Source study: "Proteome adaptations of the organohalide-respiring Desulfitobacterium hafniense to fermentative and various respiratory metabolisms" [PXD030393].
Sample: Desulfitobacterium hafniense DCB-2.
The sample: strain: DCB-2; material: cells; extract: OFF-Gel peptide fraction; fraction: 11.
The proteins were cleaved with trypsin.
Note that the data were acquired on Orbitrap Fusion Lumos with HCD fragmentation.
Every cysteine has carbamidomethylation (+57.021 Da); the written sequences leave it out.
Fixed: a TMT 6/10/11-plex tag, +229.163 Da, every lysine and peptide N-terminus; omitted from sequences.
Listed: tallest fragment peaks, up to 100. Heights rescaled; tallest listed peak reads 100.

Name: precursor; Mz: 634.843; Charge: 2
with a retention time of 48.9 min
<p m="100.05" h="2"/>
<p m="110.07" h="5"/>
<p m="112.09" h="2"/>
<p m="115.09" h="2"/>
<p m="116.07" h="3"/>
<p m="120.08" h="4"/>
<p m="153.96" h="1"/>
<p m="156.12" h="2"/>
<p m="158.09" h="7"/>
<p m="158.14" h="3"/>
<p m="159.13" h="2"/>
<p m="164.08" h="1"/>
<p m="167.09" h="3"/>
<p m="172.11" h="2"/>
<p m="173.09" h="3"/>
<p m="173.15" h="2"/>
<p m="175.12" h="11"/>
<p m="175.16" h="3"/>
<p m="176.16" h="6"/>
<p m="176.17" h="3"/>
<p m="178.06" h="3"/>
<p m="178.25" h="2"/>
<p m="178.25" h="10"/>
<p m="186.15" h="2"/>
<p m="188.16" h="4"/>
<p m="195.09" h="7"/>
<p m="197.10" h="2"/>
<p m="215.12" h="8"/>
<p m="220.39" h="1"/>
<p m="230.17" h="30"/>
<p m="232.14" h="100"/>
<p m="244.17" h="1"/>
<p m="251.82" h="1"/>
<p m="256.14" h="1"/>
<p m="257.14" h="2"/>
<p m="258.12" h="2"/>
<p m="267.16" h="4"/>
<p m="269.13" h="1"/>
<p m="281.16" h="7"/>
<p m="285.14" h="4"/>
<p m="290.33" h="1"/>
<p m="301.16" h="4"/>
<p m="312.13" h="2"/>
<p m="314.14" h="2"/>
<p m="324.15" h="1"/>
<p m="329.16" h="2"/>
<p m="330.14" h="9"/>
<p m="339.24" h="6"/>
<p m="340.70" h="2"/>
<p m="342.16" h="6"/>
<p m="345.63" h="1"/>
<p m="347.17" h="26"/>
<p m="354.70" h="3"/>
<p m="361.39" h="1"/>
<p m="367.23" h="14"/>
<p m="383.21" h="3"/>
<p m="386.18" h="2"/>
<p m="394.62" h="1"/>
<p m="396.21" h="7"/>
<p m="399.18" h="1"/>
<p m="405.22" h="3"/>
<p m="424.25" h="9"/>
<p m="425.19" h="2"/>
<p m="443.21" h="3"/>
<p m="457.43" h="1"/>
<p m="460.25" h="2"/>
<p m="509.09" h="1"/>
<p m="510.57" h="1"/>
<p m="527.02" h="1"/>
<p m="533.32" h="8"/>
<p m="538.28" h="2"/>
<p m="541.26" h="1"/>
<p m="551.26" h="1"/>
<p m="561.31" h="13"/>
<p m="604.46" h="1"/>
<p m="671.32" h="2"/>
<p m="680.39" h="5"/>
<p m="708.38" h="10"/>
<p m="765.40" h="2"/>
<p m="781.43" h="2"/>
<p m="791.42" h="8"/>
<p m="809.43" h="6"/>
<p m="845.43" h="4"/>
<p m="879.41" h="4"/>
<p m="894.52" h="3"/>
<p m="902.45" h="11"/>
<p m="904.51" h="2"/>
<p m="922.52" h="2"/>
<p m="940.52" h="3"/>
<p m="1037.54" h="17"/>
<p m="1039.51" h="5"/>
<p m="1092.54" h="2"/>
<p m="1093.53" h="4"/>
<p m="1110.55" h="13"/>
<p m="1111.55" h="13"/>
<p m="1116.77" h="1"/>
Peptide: HGHFTIN(deam)GR
Match probability: 99%
Mods: deamidation on N7
Molecular formula: C53[13C]4H86N17[15N]O15
Calculated mass: 1267.6625 Da
Intensity explained: 70%
Bonds covered: 8 of 8
Protein: Small ribosomal subunit protein uS4 (rpsD, B8G1Z3)
Neutral mass: 1267.671 Da
Annotation:
110.07  Imm-H
112.09  Imm-R-17
120.08  Imm-F
158.09  y1-17
167.09  int(GH-28)
175.12  y1
195.09  int(GH)
215.12  y2-17
230.17  cleaved tag
232.14  y2
257.14  int(HF-28)
285.14  int(HF)
329.16  y3-18
330.14  y3-17
339.24  a1
342.16  int(GHF)
347.17  y3
354.70  b4^2
367.23  b1
386.18  int(HFT)
396.21  b5-18^2
405.22  b5^2
424.25  b2
443.21  int(GHFT)
460.25  y4
533.32  a3
561.31  b3
680.39  a4
708.38  b4
781.43  a5
791.42  b5-18
809.43  b5
845.43  y7
894.52  a6
902.45  y8
904.51  b6-18
922.52  b6
1037.54  b7